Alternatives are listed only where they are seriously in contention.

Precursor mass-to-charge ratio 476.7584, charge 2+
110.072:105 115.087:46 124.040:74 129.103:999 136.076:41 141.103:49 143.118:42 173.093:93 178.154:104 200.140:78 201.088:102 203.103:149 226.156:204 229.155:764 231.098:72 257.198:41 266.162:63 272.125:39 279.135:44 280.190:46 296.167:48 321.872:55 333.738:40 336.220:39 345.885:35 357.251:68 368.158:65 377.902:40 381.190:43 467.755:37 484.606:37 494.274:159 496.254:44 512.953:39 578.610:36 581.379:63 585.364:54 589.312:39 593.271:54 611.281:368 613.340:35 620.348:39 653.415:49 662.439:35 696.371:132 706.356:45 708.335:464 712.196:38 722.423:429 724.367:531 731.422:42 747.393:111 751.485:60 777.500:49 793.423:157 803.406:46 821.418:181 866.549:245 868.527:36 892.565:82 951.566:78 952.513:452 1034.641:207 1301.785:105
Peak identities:
H immonium: 110.072
a_2: 203.103
y_2: 229.155
b_2: 231.098
b_3: 368.158
internal HKD: 381.190
parent-H2O++: 467.755
internal HKDI: 494.274
b_4: 496.254
y_5: 585.364
b_5-H2O: 593.271
b_5: 611.281
a_6: 696.371
b_6-H2O: 706.356
y_6: 722.423
b_6: 724.367
a_7: 793.423
b_7-H2O: 803.406
b_7: 821.418
parent: 952.513
Matches:
1. TEHKDIPL: secure
Modifications: none; Monoisotopic mass: 951.5025 Da; Mass error: -0.3 ppm; Source protein: Nuclear protein localization protein 4 homolog (NPLOC4, Q8TAT6); Organism: Homo sapiens; Measured neutral mass: 951.502 Da

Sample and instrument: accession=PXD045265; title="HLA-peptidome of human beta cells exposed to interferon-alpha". Organism of origin: Homo sapiens. Sample conditions: strain: ECN90 beta-cell line; material: pancreatic beta cells; treatment: interferon-alpha; fraction: even HPLC fractions pool. Undigested sample; no protease applied. MS instrument: Q Exactive HF.